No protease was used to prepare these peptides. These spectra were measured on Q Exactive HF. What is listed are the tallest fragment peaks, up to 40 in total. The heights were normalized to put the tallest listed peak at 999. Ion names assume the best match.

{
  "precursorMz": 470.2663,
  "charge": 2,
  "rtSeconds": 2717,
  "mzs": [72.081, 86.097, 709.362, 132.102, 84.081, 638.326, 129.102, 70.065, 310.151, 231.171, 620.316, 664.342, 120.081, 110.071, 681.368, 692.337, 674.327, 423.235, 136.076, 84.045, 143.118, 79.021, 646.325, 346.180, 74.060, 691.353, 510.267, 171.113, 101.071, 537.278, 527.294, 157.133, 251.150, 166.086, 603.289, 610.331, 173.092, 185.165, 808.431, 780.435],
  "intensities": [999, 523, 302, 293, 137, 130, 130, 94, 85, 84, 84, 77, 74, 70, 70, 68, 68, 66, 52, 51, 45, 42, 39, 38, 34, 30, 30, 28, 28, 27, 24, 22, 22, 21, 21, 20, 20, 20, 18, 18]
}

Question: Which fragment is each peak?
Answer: y1 +L = 132.102, y2 +V = 231.171, b2 +TA = 173.092, b3 +H = 310.151, b4 +L = 423.235, b5 +S = 510.267, b6 +Q = 638.326, b7 +A = 709.362, b8 +V = 808.431, b6-H2O = 620.316, b7-H2O = 691.353, b7-NH3 = 692.337, b7-H2O 2+ = 346.180, a1 = 74.060, a6 = 610.331, a7 = 681.368, a8 = 780.435, int. AV-CO = 143.118, int. AV = 171.113, int. HL = 251.150, immonium V = 72.081, immonium Q-NH3 = 84.045, immonium L/I = 86.097, immonium Q = 101.071, immonium H = 110.071

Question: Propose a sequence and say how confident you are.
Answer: TAHLSQAVL
Confidence: 99%

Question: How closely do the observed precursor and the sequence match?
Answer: Using the theoretical m/z of 470.2665, one obtains an error of -0.5 ppm.

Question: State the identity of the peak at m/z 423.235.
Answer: For m/z 423.235, the assignment is b4: the first 4 residues (TAHL), charge 1+.